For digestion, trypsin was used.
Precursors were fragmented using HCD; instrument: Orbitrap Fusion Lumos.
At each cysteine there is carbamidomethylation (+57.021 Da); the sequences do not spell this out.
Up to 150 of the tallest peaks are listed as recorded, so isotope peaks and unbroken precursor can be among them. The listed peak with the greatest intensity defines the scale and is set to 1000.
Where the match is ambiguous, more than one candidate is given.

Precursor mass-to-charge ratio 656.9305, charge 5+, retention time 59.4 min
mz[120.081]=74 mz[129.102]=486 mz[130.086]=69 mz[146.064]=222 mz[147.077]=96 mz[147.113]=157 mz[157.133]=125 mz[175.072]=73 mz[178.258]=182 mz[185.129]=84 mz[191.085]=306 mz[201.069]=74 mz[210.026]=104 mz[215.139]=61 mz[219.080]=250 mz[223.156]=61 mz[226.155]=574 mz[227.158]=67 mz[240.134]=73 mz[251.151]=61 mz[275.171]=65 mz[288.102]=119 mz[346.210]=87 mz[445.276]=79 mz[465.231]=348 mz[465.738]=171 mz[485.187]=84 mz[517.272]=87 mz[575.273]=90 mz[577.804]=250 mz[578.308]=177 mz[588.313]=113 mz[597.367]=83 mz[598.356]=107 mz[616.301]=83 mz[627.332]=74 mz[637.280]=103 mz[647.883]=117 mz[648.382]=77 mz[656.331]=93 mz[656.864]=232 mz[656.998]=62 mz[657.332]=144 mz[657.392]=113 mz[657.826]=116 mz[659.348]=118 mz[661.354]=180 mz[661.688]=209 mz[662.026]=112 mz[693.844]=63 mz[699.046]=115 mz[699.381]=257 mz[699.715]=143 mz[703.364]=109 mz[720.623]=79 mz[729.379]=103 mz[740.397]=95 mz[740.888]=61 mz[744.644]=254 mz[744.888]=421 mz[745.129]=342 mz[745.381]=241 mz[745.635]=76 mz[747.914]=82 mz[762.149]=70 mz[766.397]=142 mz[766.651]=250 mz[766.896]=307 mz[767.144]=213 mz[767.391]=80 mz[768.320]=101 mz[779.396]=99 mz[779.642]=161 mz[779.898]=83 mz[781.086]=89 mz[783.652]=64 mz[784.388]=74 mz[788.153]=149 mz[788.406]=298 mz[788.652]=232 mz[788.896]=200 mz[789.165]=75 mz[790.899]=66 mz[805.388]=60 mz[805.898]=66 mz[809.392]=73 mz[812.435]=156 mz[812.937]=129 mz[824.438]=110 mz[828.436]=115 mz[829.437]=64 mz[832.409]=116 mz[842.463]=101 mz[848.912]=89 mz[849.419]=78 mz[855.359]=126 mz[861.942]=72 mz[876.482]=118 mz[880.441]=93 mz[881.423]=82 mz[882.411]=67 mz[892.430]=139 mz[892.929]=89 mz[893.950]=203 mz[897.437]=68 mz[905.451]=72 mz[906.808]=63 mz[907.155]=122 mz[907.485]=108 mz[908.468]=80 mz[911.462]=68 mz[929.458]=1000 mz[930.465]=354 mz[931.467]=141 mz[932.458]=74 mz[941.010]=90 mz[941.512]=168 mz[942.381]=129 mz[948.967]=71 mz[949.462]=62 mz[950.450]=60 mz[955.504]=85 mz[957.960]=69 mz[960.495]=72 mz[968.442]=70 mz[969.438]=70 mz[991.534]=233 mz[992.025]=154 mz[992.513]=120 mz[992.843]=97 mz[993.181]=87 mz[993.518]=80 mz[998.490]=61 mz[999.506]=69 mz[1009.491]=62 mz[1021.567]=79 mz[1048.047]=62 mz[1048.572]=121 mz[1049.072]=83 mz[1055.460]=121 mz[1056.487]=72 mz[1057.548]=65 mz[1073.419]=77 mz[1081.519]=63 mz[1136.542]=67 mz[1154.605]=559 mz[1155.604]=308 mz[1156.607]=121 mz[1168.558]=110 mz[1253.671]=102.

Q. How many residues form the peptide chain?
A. 28 residues long.

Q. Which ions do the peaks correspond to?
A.
929.458 → y8
1154.605 → y10
129.102 → y1-18
930.465 → y8 13C
465.231 → y8^2+
1155.604 → y10 13C
191.085 → a2
699.381 → y18^3+ 13C
577.804 → y10^2+
219.080 → b2
991.534 → y17^2+
661.688 → y17^3+ 13C
661.354 → y17^3+
578.308 → y10^2+ 13C
941.512 → y16^2+ 13C
147.113 → y1
812.435 → y14^2+
699.715 → y18^3+ 13C2
931.467 → y8 13C2
812.937 → y14^2+ 13C
942.381 → b8
1156.607 → y10 13C2
992.513 → y25^3+
288.102 → b3-18
876.482 → y15^2+
832.409 → y7
699.046 → y18^3+
662.026 → y17^3+ 13C2
703.364 → y6
637.280 → PCHIE internal
1253.671 → y11
768.320 → PCHIEM internal
992.843 → y25^3+ 13C
941.010 → y16^2+
993.181 → y25^3+ 13C2
346.210 → y3
485.187 → PEEE internal
747.914 → y13^2+
993.518 → y25^3+ 13C3
445.276 → y4
1073.419 → b9
627.332 → y11^2+
201.069 → b2-18
130.086 → y1-17
275.171 → y2
1057.548 → y9
906.808 → y23^3+

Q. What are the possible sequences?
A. {"MSSPCHIEMILTEKEQIVPKPEEEVAQK": "very high"}

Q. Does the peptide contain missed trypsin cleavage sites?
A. Yes; the enzyme missed 1, after K14.

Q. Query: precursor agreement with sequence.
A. Theory gives m/z 656.9311; the error is then -0.9 ppm.